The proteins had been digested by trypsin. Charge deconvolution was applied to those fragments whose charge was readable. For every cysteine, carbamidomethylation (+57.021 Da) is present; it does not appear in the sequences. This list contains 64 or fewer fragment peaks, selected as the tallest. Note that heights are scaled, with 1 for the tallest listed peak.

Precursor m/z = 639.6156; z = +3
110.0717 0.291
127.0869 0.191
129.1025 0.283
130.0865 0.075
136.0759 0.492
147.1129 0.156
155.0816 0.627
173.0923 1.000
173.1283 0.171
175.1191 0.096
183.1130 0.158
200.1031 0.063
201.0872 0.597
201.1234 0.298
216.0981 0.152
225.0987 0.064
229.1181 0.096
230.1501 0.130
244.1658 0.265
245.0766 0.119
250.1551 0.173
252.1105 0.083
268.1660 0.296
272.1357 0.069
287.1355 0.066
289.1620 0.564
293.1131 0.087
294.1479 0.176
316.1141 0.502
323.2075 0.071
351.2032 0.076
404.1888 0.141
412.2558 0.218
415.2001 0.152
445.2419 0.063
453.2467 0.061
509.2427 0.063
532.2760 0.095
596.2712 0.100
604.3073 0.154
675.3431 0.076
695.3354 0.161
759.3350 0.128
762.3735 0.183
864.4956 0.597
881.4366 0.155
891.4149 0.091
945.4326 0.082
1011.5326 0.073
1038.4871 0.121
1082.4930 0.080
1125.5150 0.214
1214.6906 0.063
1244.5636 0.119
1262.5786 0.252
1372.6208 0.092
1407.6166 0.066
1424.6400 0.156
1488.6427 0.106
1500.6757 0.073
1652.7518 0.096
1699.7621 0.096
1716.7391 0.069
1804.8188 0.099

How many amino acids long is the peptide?
16 amino acid residues.

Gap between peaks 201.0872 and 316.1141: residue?
Spacing 115.0269 -> aspartate (D), residue mass 115.0269.

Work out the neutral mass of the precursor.
1915.825 Da, which is the difference m/z − 1.00728 multiplied by 3.

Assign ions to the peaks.
y1 +K (147.1129), y2 +M(+15.99) (294.1479), y4 +SQ (509.2427), y5 +S (596.2712), y6 +Y (759.3350), y8 +SV (945.4326), y9 +H (1082.4930), y12 +YEN (1488.6427), y14 +DL (1716.7391), b2 +AE (201.0872), b3 +D (316.1141), y1-H2O (129.1025), y1-NH3 (130.0865), y2-CH4SO (230.1501), y4-CH4SO (445.2419), y5-CH4SO (532.2760), y6-CH4SO (695.3354), y8-CH4SO (881.4366), y12-CH4SO (1424.6400), y14-CH4SO (1652.7518), a2 (173.0923), imm(H) (110.0717), imm(Y) (136.0759)

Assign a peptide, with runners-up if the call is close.
1. AEDLYENHSVYSSQM(+15.99)K, 99%

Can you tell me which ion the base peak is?
At m/z 173.0923: a2, corresponding to the first 2 residues (AE), charge 1+, minus CO.